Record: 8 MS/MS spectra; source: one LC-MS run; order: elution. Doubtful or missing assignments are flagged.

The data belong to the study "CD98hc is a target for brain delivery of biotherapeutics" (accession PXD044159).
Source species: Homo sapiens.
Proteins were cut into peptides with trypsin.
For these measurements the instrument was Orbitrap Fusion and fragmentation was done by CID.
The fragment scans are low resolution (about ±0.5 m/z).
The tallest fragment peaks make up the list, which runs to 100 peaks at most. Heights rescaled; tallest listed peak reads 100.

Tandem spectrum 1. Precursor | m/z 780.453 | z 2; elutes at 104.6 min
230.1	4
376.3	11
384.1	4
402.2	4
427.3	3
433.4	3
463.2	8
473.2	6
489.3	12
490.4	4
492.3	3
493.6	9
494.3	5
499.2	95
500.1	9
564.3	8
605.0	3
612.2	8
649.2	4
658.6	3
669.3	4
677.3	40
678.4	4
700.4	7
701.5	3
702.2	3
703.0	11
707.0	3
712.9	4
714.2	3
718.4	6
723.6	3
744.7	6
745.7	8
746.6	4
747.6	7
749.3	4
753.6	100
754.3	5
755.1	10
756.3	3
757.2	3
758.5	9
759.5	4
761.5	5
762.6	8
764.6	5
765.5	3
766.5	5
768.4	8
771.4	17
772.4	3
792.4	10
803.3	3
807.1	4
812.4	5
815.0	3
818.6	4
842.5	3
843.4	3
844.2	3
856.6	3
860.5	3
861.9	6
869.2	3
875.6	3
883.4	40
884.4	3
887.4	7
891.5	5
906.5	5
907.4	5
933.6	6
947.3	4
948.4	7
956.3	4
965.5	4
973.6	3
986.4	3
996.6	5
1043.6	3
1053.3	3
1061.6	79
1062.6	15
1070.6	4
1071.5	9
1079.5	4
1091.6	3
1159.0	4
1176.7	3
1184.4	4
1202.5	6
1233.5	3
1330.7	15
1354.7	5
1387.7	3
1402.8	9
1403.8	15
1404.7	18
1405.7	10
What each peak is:
mz,ion
376.3,y1
463.2,y2
564.3,y3
677.3,y4
792.4,y5
891.5,y6
948.4,y7
1061.6,y8
384.1,b2
499.2,b3
612.2,b4
669.3,b5
768.4,b6
883.4,b7
996.6,b8
1043.6,y8-18
1079.5,b9-18
771.4,precursor-18^2
500.1,b3 13C
678.4,y4 13C
884.4,b7 13C
1062.6,y8 13C
Putative peptide: [TMT6plex]-PGDLGVDLTSK[TMT6plex]
Confidence in the match: near certain, 99%
Calculated monoisotopic mass: 1558.8972 Da
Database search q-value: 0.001
From protein: Electron transfer flavoprotein subunit beta (ETFB, P38117)
Precursor neutral mass: 1558.891 Da

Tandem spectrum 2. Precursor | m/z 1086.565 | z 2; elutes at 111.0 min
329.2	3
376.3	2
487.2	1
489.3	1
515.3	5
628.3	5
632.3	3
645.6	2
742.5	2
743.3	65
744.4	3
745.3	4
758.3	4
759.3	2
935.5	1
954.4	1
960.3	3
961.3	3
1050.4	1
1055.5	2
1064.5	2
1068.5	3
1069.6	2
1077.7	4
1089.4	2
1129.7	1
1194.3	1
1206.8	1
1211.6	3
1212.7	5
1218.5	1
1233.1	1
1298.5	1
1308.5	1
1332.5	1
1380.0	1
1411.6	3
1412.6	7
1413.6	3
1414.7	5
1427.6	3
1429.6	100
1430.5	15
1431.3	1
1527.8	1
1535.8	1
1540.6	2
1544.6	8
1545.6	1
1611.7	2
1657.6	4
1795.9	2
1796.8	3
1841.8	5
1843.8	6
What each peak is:
mz,ion
376.3,y1
489.3,y2
935.5,y6
1211.6,y8
1657.6,y12
1841.8,y14
515.3,b3
961.3,b7
1796.8,b14
742.5,b5-17
Putative peptide: [TMT6plex]-TPSQ[Deamidated]DSDYINANFIK[TMT6plex]
Confidence in the match: long shot, 20%
Competing matches: [TMT6plex]-TPSQDSDYINAN[Deamidated]FIK[TMT6plex] (long shot, 15%); [TMT6plex]-TPSQDSDYIN[Deamidated]ANFIK[TMT6plex] (long shot, 10%); none of these (toss-up, 55%)
Same sequence; the site is what is uncertain.
Precursor neutral mass: 2171.115 Da

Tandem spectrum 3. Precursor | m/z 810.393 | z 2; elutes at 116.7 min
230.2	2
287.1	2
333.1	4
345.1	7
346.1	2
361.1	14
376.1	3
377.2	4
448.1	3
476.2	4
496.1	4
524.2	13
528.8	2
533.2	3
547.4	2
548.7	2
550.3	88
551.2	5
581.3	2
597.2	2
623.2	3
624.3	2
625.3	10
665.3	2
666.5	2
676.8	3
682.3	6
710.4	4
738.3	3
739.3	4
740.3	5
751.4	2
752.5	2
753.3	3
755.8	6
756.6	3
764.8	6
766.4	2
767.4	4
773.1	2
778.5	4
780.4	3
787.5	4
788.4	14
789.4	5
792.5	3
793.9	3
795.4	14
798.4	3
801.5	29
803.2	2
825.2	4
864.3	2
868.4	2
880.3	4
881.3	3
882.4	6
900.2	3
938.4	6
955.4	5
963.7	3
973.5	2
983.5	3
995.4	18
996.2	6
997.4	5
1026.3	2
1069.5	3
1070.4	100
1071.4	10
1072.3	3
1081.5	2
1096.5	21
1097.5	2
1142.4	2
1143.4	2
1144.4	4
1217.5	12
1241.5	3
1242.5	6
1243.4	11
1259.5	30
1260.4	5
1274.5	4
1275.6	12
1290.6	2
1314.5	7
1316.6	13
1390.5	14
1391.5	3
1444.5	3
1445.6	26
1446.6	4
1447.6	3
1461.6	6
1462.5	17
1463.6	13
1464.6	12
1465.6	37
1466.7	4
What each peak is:
mz,ion
550.3,y4
825.2,y6
938.4,y7
995.4,y8
1096.5,y9
548.7,y9^2
1259.5,y10
361.1,b1
524.2,b2
625.3,b3
682.3,b4
795.4,b5
955.4,b6
1070.4,b7
1217.5,b8
1316.6,b9
1445.6,b10
287.1,y2-17
533.2,y4-17
1241.5,y10-18
1242.5,y10-17
496.1,a2
597.2,a3
767.4,a5
801.5,precursor-18^2
551.2,y4 13C
1071.4,b7 13C
1097.5,y9 13C
1260.4,y10 13C
1446.6,b10 13C
Putative peptide: [TMT6plex]-MYTGLC[Carbamidomethyl]N[Deamidated]FVER
Confidence in the match: near certain, 99%
Calculated monoisotopic mass: 1618.7686 Da
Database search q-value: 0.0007
From protein: Metalloproteinase inhibitor 3 (TIMP3, P35625)
Precursor neutral mass: 1618.771 Da

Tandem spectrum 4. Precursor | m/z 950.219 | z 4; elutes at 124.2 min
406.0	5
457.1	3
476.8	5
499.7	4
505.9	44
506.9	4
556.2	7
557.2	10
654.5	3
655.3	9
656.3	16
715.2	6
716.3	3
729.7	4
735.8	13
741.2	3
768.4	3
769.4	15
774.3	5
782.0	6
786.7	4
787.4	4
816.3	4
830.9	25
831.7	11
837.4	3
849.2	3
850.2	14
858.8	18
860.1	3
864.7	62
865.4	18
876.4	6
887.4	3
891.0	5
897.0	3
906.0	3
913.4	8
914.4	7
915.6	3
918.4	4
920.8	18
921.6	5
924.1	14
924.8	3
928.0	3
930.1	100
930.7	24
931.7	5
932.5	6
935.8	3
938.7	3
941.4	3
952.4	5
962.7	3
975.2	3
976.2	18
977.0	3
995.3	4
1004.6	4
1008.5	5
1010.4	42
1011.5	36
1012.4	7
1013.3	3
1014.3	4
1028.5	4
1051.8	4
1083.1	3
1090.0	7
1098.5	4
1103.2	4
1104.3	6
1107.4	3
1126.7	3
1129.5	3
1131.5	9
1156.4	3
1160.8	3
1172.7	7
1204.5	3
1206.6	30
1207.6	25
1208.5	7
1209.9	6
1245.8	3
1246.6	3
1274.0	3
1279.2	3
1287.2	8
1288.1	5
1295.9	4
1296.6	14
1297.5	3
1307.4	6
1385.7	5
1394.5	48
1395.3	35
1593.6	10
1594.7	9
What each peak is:
mz,ion
406.0,y3
715.2,y6
816.3,y7
913.4,y8
1010.4,y9
505.9,y9^2
1206.6,y11
924.1,y17^2
1296.6,b18^2
864.7,b18^3
1394.5,b20^2
930.1,b20^3
1131.5,b26^3
1207.6,y11 13C
Putative peptide: [TMT6plex]-N[Deamidated]LEEVEFC[Carbamidomethyl]VEDK[TMT6plex]PGTHFTPVPPTPPDAC[Carbamidomethyl]R
Confidence in the match: very likely, 90%
Calculated monoisotopic mass: 3796.8482 Da
From protein: Agrin (AGRN, O00468)
Precursor neutral mass: 3796.847 Da

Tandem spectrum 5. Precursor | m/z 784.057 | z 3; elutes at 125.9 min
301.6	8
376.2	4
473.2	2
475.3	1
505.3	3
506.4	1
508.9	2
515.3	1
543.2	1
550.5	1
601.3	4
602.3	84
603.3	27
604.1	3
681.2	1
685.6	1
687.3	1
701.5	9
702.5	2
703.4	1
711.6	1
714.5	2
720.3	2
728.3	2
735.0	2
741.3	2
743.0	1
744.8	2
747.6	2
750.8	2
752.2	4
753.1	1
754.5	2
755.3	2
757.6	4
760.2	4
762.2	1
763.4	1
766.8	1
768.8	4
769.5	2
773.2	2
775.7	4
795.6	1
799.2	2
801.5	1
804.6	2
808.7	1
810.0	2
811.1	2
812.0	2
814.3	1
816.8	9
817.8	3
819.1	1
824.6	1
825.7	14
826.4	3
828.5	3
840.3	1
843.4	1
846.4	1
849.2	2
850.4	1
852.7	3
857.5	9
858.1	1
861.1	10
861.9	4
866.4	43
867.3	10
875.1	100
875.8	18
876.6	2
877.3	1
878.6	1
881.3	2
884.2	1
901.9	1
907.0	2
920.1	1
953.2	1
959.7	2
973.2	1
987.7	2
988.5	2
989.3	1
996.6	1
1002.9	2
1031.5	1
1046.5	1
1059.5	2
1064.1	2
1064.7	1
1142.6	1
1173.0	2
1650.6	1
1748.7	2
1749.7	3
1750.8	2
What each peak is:
mz,ion
376.2,y1
505.3,y2
602.3,y3
301.6,y3^2
701.5,y4
775.7,y12^2
861.1,y14^2
735.0,y18^3
768.8,b14^2
825.7,b15^2
1748.7,b16
875.1,b16^2
816.8,b15-17^2 or b15-18^2
866.4,b16-18^2 or b16-17^2
603.3,y3 13C
702.5,y4 13C
Putative peptide: FHMVDGNVSGEFTDLVPEK[TMT6plex]
Confidence in the match: near certain, 99%
Calculated monoisotopic mass: 2349.1514 Da
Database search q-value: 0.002
From protein: Activator of 90 kDa heat shock protein ATPase homolog 1 (AHSA1, O95433)
Precursor neutral mass: 2349.149 Da

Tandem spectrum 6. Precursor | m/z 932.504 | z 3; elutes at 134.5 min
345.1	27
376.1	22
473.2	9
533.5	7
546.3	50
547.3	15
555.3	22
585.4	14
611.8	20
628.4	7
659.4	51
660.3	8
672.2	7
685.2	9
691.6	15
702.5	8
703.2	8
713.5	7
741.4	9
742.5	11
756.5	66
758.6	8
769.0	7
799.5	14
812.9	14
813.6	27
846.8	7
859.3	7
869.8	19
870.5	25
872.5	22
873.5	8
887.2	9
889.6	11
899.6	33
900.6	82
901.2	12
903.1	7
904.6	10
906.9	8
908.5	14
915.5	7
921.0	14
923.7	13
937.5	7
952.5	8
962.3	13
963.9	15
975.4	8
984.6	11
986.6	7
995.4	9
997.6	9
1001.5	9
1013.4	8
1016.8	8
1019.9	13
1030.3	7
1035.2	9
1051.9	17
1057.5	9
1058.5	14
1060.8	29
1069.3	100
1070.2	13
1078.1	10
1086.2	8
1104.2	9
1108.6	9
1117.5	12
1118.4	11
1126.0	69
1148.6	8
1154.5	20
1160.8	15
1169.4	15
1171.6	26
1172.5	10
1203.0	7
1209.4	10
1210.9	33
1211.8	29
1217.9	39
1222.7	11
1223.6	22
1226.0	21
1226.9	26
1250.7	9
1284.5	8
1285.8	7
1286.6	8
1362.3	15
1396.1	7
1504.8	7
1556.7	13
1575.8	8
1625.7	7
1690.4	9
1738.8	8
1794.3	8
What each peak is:
mz,ion
376.1,y1
546.3,y3
659.4,y4
872.5,y6
1057.5,y8
1171.6,y9
900.6,y14^2
1226.0,y20^2
345.1,b1
628.4,b4
995.4,b7
555.3,b8^2
1222.7,b9
611.8,b9^2
756.5,b11^2
812.9,b12^2
1738.8,b13
869.8,b13^2
962.3,b15^2
1019.9,b16^2
1069.3,b17^2
1126.0,b18^2
1210.9,b20^2
741.4,y5-17
1556.7,y12-17
889.6,b14-18^2
547.3,y3 13C
660.3,y4 13C
873.5,y6 13C
1172.5,y9 13C
Putative peptide: [TMT6plex]-N[Deamidated]GLLTEHNIC[Carbamidomethyl]EINGQNVIGLK[TMT6plex]
Confidence in the match: very likely, 90%
Calculated monoisotopic mass: 2794.5053 Da
From protein: Syntenin-1 (SDCBP, O00560)
Precursor neutral mass: 2794.490 Da

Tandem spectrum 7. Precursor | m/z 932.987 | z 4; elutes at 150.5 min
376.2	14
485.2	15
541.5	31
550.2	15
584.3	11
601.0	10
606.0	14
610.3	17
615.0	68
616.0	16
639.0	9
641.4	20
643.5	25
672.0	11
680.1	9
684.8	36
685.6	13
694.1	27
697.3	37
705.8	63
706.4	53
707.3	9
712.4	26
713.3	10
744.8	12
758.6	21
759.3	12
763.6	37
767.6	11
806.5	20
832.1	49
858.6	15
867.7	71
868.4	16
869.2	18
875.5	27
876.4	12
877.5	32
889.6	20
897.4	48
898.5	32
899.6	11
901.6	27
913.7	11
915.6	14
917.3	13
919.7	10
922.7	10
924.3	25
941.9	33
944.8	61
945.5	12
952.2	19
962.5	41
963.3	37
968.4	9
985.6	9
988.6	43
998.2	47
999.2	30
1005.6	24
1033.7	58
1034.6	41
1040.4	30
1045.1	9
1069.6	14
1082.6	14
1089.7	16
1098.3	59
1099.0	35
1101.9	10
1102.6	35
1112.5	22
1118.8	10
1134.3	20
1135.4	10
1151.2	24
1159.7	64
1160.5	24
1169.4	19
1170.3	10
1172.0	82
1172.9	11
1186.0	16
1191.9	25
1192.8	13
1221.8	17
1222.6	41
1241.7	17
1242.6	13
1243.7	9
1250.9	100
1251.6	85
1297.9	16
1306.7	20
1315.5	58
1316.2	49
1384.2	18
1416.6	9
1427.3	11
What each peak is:
mz,ion
376.2,y1
610.3,y3
697.3,y4
897.4,y6
705.8,y10^2
763.6,y11^2
941.9,y14^2
998.2,y15^2
1033.7,y16^2
1098.3,y17^2
1172.0,y18^2
1222.6,y19^2
1250.9,y20^2
1315.5,y21^2
1427.3,y23^2
485.2,b3
584.3,b4
712.4,b5
875.5,b6
962.5,b7
615.0,b9^2
643.5,b10^2
694.1,b11^2
767.6,b12^2
832.1,b13^2
867.7,b14^2
924.3,b15^2
1101.9,b18^2
1159.7,b19^2
944.8,b23^3
945.5,b7-17
877.5,y13^2 or y21^3
713.3,b5 13C
876.4,b6 13C
898.5,y6 13C
Putative peptide: [TMT6plex]-VGVVQYSHEGTFEAIQLDDERIDSLSSFK[TMT6plex] selected as M+1
Confidence in the match: toss-up, 45%
Competing matches: [TMT6plex]-VGVVQYSHEGTFEAIQ[Deamidated]LDDERIDSLSSFK[TMT6plex] (toss-up, 40%); none of these (long shot, 15%)
Deamidation and a 13C precursor both add about 1 Da.
From protein: Collagen alpha-2(VI) chain (COL6A2, P12110)
Precursor neutral mass: 3727.919 Da (M+1 peak)

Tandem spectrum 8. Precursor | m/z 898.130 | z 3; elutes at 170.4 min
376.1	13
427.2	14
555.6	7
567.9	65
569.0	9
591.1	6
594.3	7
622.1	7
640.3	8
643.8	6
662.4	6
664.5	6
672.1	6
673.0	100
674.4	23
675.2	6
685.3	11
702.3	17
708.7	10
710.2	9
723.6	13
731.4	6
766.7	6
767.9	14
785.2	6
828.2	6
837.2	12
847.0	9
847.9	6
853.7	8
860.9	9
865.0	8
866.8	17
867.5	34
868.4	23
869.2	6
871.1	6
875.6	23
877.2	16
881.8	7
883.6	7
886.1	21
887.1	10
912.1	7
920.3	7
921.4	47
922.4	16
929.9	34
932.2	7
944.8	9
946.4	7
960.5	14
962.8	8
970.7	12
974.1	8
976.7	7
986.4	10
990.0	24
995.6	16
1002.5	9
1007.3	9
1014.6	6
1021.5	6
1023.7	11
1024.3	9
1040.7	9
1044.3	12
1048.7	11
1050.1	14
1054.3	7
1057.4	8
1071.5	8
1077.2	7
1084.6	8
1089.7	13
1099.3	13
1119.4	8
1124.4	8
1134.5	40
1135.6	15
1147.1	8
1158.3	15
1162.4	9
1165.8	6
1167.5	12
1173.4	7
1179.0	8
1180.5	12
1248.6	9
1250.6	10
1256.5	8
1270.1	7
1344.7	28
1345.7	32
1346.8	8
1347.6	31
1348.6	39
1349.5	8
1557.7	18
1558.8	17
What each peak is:
mz,ion
376.1,y1
594.3,y3
1134.5,y8
567.9,y8^2
1344.7,y10
673.0,y10^2
886.1,y14^2
1007.3,y16^2
1124.4,y18^2
1167.5,y19^2
921.4,b6
1248.6,b9
1347.6,b10
674.4,b10^2
1557.7,b12
1071.5,y17-18^2
427.2,b2-18
1040.7,b17-18^2
922.4,b6 13C
1135.6,y8 13C
Putative peptide: [TMT6plex]-QSSFEIPDDVPLPAGWEM[Oxidation]AK[TMT6plex] selected as M+1
Confidence in the match: very likely, 90%
Calculated monoisotopic mass: 2690.3667 Da
From protein: Transcriptional coactivator YAP1 (YAP1, P46937)
Precursor neutral mass: 2691.368 Da (M+1 peak)